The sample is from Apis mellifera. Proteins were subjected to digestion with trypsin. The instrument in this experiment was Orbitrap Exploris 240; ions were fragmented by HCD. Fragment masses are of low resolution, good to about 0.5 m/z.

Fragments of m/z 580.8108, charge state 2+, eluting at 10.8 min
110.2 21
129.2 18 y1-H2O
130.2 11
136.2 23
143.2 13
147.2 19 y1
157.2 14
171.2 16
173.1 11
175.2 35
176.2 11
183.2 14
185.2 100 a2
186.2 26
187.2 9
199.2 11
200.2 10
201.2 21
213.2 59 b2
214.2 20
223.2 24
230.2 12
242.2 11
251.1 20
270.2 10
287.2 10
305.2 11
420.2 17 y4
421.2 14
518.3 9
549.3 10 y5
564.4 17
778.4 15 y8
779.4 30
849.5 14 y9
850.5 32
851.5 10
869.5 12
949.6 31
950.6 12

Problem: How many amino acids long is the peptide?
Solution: A total of 12 residues.

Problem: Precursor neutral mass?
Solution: 1159.607 Da, obtained as 2 × (m/z − 1.00728).

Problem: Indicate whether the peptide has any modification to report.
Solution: No, nothing to report.

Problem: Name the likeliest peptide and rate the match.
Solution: LVVAGATESGEK
Probability: 0.99